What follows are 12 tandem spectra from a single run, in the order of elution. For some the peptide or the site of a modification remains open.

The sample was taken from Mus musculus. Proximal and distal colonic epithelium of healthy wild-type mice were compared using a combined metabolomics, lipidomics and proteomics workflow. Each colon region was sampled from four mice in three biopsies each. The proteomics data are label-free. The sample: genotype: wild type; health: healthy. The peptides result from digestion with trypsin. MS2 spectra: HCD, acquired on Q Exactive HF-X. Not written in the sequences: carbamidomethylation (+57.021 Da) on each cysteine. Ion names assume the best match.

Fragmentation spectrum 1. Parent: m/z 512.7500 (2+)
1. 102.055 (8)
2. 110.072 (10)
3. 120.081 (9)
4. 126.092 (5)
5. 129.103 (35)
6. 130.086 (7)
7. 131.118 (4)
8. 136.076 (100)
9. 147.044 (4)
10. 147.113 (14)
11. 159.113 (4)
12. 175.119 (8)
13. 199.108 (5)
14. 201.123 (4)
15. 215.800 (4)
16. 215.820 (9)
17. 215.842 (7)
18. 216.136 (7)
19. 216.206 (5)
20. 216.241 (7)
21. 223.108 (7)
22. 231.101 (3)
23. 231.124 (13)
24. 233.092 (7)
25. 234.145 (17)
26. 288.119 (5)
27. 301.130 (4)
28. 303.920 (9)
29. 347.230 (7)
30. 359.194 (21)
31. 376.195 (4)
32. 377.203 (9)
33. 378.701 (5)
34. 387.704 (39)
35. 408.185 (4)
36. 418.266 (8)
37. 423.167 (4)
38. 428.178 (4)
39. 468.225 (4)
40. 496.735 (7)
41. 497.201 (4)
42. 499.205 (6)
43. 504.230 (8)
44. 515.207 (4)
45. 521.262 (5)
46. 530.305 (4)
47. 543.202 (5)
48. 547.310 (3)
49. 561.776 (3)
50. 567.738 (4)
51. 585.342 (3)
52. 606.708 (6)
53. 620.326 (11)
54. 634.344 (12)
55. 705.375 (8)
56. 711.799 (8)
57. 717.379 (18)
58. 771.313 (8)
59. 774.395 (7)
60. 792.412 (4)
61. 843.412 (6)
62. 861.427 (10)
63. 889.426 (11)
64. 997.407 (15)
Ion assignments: 102.06 [immonium E]; 129.10 [y1-H2O+]; 130.09 [y1-NH3+]; 136.08 [immonium Y]; 147.11 [y1+]; 201.12 [int(IS)]; 216.14 [y2-H2O+]; 233.09 [b2+]; 234.15 [y2+]; 288.12 [int(ASE)]; 347.23 [y3+]; 387.70 [y8-H2O++]; 418.27 [y4+]; 547.31 [y5+]; 634.34 [y6+]; 705.38 [y7+]; 774.40 [y8-H2O+]; 792.41 [y8+]; 843.41 [y9-H2O+]; 861.43 [y9+]
Likeliest peptide: YS[Dehydrated]SASEAISK
Match confidence: likely
Other candidates: YSS[Dehydrated]ASEAISK (unlikely)
The fragments leave the site open.

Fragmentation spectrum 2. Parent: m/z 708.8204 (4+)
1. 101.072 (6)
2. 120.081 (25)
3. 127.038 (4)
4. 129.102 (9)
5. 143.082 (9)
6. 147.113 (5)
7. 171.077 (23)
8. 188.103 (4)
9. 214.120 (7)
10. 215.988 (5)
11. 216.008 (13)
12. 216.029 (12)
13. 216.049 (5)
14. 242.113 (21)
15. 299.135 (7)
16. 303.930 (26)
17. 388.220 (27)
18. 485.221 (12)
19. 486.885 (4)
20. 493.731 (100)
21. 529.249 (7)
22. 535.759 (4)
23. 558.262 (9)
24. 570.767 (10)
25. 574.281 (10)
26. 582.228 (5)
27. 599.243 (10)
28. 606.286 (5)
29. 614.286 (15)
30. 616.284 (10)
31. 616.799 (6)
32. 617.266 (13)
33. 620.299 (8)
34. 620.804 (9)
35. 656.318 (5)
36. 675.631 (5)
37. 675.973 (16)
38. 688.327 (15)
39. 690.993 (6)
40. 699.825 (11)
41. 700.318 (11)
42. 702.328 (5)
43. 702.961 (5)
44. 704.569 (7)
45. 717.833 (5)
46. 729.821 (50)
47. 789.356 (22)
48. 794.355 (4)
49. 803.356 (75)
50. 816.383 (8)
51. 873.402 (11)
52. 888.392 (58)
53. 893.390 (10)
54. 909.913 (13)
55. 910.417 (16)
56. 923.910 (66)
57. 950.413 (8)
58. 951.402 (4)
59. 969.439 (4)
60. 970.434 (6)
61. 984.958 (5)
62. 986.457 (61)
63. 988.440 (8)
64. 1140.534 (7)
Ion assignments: 101.07 [immonium Q]; 120.08 [immonium F]; 129.10 [y1-H2O+]; 143.08 [int(GP[Oxidation]-CO)]; 147.11 [y1+]; 171.08 [int(GP[Oxidation])]; 242.11 [int(P[Oxidation]GA)]; 299.14 [int(P[Oxidation]GQ)]; 388.22 [y4+]; 485.22 [y10-NH3++]; 486.89 [b16+++]; 493.73 [y10++]; 529.25 [y11++]; 574.28 [y6+]; 599.24 [int(P[Oxidation]GQNGE)]; 614.29 [y13++]; 616.28 [b20+++]; 617.27 [b13++]; 688.33 [y7+]; 704.57 [p-NH3++++]; 729.82 [b16++]; 794.36 [b17-H2O++]; 803.36 [b17++]; 816.38 [y8+]; 873.40 [y9+]; 888.39 [b19++]; 893.39 [b9+]; 923.91 [b20++]; 950.41 [b10+]; 969.44 [y10-NH3+]; 970.43 [y21++]; 986.46 [y10+]
Likeliest peptide: GGP[Oxidation]GERGEHGP[Oxidation]P[Oxidation]GPAGFP[Oxidation]GAP[Oxidation]GQNGEP[Oxidation]GAK
Match confidence: possible

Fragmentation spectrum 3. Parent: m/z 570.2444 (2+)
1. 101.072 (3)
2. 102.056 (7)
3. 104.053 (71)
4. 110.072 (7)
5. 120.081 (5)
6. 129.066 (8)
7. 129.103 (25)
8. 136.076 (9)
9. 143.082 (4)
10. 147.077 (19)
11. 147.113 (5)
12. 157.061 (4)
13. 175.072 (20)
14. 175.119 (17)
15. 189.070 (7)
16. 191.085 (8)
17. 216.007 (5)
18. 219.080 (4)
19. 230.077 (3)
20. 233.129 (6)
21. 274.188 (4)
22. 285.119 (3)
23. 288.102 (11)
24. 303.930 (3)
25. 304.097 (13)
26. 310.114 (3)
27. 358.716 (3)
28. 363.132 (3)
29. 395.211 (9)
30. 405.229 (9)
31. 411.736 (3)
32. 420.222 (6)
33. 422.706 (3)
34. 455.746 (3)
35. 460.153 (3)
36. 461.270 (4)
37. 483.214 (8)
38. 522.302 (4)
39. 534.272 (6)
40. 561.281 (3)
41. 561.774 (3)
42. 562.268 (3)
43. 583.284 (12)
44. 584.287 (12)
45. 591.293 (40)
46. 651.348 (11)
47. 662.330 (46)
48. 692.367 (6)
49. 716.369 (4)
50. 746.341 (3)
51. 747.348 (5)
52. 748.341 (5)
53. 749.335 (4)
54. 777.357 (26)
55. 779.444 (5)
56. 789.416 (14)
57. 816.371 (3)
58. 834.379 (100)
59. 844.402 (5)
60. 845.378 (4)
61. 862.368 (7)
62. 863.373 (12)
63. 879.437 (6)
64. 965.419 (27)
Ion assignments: 101.07 [int(AG-CO)]; 102.06 [immonium E]; 104.05 [immonium M]; 129.07 [int(AG)]; 147.08 [a2+]; 157.06 [b2-H2O+]; 175.07 [b2+]; 175.12 [y1+]; 189.07 [int(MG)]; 191.09 [int(SM-CO)]; 219.08 [int(SM)]; 274.19 [y2+]; 288.10 [b3-H2O+]; 304.10 [int(MGD)]; 363.13 [b4+]; 405.23 [y3+]; 460.15 [b5-H2O+]; 483.21 [y9++]; 534.27 [y4+]; 591.29 [y5+]; 662.33 [y6+]; 777.36 [y7+]; 816.37 [y8-H2O+]; 834.38 [y8+]; 965.42 [y9+]
Likeliest peptide: SSMGDAGEMVR
Match confidence: confident

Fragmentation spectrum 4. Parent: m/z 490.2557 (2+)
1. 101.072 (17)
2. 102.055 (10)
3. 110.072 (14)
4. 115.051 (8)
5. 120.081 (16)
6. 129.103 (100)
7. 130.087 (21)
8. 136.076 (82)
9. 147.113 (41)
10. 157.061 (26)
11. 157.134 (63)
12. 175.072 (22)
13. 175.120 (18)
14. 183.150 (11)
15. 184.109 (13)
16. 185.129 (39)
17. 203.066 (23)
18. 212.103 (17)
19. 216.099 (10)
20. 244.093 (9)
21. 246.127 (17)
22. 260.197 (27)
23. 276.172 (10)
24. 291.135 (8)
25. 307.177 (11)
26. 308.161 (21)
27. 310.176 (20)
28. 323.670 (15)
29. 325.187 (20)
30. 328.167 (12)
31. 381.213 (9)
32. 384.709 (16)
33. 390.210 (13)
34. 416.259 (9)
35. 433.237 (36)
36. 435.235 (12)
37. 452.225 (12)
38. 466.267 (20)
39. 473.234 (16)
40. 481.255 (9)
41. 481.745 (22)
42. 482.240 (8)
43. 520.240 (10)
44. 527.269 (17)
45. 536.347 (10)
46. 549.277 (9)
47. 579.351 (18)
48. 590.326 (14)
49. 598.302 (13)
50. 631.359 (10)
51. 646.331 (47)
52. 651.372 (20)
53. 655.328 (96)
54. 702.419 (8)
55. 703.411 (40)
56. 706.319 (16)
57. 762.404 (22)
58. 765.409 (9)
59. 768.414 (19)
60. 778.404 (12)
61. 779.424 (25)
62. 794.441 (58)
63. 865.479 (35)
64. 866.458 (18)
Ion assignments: 110.07 [immonium H]; 175.12 [y1+]; 184.11 [a2+]; 212.10 [b2+]; 216.10 [int(ASG)]; 307.18 [b3-H2O+]; 308.16 [b3-NH3+]; 325.19 [b3+]; 328.17 [y7++]; 384.71 [y8++]; 390.21 [y4+]; 433.24 [y9++]; 435.24 [b5-H2O+]; 481.26 [p-H2O++]; 481.75 [p-NH3++]; 527.27 [y5+]; 598.30 [y6+]; 655.33 [y7+]; 768.41 [y8+]
Likeliest peptide: NPIGAHASGR
Match confidence: confident

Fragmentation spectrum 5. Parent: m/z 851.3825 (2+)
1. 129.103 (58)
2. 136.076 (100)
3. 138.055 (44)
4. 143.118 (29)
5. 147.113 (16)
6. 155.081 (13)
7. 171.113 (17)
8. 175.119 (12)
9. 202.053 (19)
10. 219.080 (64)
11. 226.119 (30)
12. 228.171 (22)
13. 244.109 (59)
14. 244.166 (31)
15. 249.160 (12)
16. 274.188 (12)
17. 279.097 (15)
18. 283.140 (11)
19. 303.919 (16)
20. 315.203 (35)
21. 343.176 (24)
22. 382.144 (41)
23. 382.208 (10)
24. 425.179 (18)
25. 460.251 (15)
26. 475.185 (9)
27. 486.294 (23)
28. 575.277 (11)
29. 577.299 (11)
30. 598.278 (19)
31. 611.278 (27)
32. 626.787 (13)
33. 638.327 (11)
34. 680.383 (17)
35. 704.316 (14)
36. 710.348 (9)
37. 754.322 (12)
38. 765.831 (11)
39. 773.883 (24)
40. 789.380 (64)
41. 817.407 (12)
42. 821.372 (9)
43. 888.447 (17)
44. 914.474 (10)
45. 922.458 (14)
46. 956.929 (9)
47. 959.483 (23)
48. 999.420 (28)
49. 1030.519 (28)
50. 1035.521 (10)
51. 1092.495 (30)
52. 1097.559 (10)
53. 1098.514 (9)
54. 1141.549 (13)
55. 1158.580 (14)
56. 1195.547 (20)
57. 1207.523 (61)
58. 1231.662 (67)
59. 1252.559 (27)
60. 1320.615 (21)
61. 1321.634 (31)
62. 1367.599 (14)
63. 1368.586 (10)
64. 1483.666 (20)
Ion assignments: 136.08 [immonium Y]; 155.08 [b2-CH4SO+]; 175.12 [y1+]; 219.08 [b2+]; 274.19 [y2+]; 382.14 [b3+]; 460.25 [y4+]; 575.28 [y5+]; 704.32 [y6+]; 817.41 [y7+]; 1092.50 [y9+]; 1207.52 [y10+]; 1320.62 [y11+]; 1483.67 [y12+]
Likeliest peptide: AM[Oxidation]YIDGW[Dioxidation]IEDGEVR
Match confidence: probable

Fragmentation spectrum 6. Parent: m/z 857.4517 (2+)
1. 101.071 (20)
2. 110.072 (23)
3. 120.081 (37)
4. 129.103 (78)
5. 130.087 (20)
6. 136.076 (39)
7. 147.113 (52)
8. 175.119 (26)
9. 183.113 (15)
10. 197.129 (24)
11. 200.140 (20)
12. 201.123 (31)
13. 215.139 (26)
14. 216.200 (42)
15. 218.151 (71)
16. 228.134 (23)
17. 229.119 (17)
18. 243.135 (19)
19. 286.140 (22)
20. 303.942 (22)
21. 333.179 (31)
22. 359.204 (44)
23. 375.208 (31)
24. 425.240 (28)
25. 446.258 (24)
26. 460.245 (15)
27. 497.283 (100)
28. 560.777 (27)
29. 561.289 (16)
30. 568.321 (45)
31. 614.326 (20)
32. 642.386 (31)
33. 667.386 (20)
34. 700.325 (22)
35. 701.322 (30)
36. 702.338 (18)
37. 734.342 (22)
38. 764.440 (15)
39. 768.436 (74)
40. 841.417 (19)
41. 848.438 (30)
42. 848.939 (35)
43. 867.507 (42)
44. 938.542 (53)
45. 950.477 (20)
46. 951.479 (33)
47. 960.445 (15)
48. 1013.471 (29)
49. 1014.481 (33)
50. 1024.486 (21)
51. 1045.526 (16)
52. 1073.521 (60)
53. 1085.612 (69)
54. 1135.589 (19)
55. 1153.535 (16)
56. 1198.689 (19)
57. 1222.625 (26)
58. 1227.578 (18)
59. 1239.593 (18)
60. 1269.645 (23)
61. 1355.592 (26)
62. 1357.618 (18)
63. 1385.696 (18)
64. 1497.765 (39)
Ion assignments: 120.08 [immonium F]; 129.10 [y1-H2O+]; 130.09 [y1-NH3+]; 136.08 [immonium Y]; 147.11 [y1+]; 375.21 [y3+]; 848.44 [p-H2O++]; 848.94 [p-NH3++]; 951.48 [y8+]; 1135.59 [y10+]; 1222.63 [y11+]; 1385.70 [y12+]
Likeliest peptide: KSLYSAISLFN[Deamidated]NPMK
Match confidence: unlikely
Other candidates: KSLYSAISLFNN[Deamidated]PMK (unlikely)
The fragments leave the site open.

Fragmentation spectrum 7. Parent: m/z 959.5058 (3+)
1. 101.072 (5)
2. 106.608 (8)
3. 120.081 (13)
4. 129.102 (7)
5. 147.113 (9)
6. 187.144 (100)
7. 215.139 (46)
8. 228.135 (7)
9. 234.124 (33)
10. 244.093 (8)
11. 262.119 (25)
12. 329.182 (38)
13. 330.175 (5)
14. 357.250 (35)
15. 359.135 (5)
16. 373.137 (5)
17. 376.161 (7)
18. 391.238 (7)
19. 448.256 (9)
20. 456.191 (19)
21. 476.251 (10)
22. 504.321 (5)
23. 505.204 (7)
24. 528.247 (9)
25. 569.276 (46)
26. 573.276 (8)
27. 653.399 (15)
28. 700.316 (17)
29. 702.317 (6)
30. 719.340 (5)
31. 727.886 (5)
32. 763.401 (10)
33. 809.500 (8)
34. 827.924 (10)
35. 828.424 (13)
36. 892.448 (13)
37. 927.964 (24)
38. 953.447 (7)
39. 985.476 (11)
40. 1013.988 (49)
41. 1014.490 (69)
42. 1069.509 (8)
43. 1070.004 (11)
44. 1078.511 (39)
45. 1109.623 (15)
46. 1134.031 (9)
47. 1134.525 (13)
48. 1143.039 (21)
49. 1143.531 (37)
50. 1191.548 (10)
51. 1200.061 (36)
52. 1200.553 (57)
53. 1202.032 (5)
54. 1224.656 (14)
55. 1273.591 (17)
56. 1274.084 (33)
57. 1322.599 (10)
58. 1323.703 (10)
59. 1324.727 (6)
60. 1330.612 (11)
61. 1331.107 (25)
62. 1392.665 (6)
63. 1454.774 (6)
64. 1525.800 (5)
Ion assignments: no assignments
Likeliest peptide: no reliable match

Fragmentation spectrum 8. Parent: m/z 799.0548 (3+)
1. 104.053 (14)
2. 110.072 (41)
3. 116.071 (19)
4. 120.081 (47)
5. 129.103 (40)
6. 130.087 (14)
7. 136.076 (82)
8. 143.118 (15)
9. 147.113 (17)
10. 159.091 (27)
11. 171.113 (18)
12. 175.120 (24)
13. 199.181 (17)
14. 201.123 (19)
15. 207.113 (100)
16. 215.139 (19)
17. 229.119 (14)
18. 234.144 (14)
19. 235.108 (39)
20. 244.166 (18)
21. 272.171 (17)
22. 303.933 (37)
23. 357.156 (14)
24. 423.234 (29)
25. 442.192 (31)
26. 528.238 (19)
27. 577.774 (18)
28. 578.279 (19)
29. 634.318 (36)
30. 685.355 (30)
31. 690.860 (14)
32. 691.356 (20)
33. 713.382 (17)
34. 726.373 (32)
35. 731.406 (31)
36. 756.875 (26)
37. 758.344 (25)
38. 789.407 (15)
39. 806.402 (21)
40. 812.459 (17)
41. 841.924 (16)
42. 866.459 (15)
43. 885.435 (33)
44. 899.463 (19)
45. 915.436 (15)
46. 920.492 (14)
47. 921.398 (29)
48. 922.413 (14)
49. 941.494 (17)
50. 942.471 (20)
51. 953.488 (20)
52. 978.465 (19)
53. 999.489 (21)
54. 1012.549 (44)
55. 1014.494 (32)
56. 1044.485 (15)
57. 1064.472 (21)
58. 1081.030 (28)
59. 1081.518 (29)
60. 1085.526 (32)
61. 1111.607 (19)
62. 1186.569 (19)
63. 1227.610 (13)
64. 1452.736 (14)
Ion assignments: 120.08 [immonium F]; 136.08 [immonium Y]; 175.12 [y1+]; 207.11 [a2+]; 235.11 [b2+]; 423.23 [y3+]; 756.88 [y13++]; 789.41 [b15-H2O++]; 806.40 [y14++]; 841.92 [y15++]; 885.44 [y16++]; 922.41 [b9-H2O+]; 978.47 [b18-NH3++]; 999.49 [y18++]; 1081.03 [y19++]; 1227.61 [y10+]
Likeliest peptide: SFYDLSAVGLDGEKIDFN[Deamidated]TFR
Match confidence: probable

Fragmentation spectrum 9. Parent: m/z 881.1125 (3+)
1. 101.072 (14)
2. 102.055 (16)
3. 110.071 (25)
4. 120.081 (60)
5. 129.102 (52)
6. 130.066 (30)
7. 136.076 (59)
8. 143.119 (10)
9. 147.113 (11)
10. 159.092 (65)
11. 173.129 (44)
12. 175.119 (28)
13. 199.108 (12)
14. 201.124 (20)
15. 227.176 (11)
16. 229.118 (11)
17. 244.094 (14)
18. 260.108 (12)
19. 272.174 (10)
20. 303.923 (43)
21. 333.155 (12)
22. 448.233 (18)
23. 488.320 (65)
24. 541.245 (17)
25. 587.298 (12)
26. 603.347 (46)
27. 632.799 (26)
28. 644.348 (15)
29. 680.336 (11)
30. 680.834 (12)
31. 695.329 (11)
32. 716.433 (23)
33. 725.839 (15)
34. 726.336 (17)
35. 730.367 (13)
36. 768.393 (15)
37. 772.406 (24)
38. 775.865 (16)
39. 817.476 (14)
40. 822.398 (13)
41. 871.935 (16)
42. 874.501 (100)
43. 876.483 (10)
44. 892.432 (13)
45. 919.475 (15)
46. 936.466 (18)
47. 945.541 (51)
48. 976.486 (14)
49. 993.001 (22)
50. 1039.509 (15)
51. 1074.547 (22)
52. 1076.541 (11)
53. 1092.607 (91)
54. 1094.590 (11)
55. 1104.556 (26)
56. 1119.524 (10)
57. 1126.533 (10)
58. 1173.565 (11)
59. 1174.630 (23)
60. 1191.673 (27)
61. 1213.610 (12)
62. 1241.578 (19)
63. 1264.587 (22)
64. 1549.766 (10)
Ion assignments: 101.07 [immonium Q]; 120.08 [immonium F]; 159.09 [immonium W]; 173.13 [int(TV-CO)]; 175.12 [y1+]; 201.12 [int(TV)]; 229.12 [int(LN[Deamidated])]; 333.16 [int(QFG)]; 448.23 [b4+]; 488.32 [y4+]; 603.35 [y5+]; 632.80 [b11++]; 644.35 [b6+]; 716.43 [y6+]; 725.84 [b12++]; 726.34 [b12++ M+1]; 772.41 [b7+]; 817.48 [y7+]; 874.50 [y8+]; 919.48 [b8+]; 945.54 [y9+]; 976.49 [b9+]; 1092.61 [y10+]; 1104.56 [b10+]; 1119.52 [b20-NH3++]; 1174.63 [y11-NH3+]; 1191.67 [y11+]; 1264.59 [b11+]
Likeliest peptide: SGFRPVQFGQCWVFAGTLN[Deamidated]TVLR
Match confidence: confident

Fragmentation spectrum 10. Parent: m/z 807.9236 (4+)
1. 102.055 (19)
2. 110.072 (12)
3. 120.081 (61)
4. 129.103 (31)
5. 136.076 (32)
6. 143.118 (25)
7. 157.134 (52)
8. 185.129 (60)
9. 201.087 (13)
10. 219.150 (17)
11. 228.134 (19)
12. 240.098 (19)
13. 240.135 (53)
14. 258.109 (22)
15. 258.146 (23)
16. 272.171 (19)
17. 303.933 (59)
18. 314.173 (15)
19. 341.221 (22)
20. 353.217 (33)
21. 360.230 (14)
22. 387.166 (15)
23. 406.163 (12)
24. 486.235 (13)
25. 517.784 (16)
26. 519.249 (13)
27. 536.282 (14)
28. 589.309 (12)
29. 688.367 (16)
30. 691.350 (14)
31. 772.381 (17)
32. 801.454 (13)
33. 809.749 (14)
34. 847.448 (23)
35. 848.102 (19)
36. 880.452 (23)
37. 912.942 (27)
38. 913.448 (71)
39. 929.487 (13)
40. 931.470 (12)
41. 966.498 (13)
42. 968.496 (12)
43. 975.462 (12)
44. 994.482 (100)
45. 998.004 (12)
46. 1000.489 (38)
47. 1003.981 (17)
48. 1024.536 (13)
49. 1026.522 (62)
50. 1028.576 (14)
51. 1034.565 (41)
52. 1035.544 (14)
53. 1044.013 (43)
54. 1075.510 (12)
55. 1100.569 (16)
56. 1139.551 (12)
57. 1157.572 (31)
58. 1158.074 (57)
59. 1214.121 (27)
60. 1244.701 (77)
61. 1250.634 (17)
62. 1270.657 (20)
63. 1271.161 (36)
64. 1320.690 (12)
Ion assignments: no assignments
Likeliest peptide: no confident match

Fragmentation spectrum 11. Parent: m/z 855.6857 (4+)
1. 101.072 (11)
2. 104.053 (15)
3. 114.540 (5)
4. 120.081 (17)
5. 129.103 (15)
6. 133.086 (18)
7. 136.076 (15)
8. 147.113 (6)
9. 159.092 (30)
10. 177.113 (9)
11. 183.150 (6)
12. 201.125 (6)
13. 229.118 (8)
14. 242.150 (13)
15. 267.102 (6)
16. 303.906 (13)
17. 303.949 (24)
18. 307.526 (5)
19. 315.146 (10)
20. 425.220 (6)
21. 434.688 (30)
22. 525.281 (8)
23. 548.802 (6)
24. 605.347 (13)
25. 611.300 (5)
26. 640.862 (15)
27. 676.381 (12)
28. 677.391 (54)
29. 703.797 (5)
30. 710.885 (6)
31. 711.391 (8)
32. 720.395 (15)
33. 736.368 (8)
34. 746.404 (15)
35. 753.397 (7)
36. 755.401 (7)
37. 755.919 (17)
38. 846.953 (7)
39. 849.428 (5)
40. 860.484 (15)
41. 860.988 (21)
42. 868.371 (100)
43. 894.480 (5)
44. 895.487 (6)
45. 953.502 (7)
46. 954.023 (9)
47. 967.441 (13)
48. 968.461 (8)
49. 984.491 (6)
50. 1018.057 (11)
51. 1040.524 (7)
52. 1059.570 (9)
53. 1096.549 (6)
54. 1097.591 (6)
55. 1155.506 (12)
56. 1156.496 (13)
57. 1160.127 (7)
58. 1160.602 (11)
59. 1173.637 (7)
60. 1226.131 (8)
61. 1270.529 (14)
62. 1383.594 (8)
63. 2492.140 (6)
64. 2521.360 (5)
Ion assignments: 101.07 [immonium Q]; 104.05 [immonium M]; 120.08 [immonium F]; 129.10 [y1-H2O+]; 136.08 [immonium Y]; 147.11 [y1+]; 159.09 [immonium W]; 201.13 [int(LD-CO)]; 229.12 [int(LD)]; 242.15 [int(QL)]; 315.15 [int(WQ)]; 425.22 [y3+]; 434.69 [y7++]; 525.28 [int(PIWQ)]; 548.80 [b10++]; 605.35 [b11++]; 640.86 [b12++]; 676.38 [b13++]; 710.89 [b14-H2O++]; 711.39 [b14-NH3++]; 746.40 [b15-H2O++]; 753.40 [int(PIWQLD)]; 860.48 [b17++]; 860.99 [b17++ M+1]; 868.37 [y7+]; 967.44 [y8+]; 1155.51 [y10+]; 1160.13 [b22++]; 1270.53 [y11+]; 1383.59 [y12+]
Likeliest peptide: MKYPHIVVGALAASAPIWQLDGMVPCGEFMK with an M+3 precursor
Match confidence: likely
Other candidates: MKYPHIVVGALAASAPIWQ[Deamidated]LDGMVPCGEFMK with an M+2 precursor (unlikely)
A deamidated peptide is hard to tell from a heavier isotope of the unmodified one.

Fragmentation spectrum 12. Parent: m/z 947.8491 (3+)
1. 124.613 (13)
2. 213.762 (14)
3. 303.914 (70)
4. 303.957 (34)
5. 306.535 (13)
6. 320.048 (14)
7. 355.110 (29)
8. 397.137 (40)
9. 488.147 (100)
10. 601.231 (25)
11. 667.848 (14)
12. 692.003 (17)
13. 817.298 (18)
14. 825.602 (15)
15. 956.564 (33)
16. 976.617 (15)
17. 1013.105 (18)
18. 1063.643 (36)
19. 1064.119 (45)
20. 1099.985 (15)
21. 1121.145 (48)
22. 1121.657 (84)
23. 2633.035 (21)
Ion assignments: 355.11 [b3-H2O+]; 488.15 [b4+]; 601.23 [b5+]; 817.30 [b7+]; 956.56 [y17++]; 1013.11 [y18++]; 1063.64 [y19++]; 1121.15 [y20++]
Likeliest peptide: Q[Ammonia-loss]TCDLDTLESLLLTAADRPKPLLFK
Match confidence: possible